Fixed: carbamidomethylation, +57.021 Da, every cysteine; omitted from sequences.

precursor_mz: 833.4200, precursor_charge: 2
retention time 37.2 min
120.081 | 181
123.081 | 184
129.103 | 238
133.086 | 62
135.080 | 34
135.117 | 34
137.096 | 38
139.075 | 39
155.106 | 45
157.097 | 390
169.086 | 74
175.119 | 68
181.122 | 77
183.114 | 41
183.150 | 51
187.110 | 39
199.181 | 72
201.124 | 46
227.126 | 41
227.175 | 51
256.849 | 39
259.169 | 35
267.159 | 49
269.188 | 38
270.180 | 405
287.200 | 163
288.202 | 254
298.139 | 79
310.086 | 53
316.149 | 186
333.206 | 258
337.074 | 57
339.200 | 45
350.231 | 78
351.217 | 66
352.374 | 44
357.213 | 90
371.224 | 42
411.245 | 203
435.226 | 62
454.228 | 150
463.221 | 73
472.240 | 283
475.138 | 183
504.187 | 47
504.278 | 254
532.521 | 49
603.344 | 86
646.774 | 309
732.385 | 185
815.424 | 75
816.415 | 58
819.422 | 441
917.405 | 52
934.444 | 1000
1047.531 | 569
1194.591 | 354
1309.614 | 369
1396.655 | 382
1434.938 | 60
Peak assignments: 175.12: y1+, 288.20: y2+, 504.28: y4+, 603.34: y5+, 819.42: y7+, 1047.53: y9+, 1194.59: y10+, 1309.61: y11+, 1396.66: y12+, 157.10: b1+, 270.18: b2+, 357.21: b3+, 472.24: b4+, 732.39: b6+, 934.44: b8+, 917.41: y8-NH3+, 339.20: b3-H2O+, 454.23: b4-H2O+, 129.10: a1+, 183.11: LS-H2O internal, 201.12: LS internal, 298.14: LSD-H2O internal, 316.15: LSD internal, 463.22: LSDF internal, 120.08: Imm-F
Possible sequences:
- [Carbamyl]-LLSDFLDSEVSELR (99%)
Modifications: carbamylation on the N-terminus
Calculated monoisotopic mass: 1664.8257 Da
Mass error: -0.2 ppm
Explained intensity: 69%
Protein match: Condensin complex subunit 3 (NCAPG, Q9BPX3)
Location: 695-708
Taxon: Homo sapiens
Residues whose order the peaks leave open: S11-E12

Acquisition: Source species: Homo sapiens. The sample: run type: fraction series; strain: HEK293; material: cells; fraction: 02. Proteolysis: trypsin. Spectra were acquired by HCD fragmentation.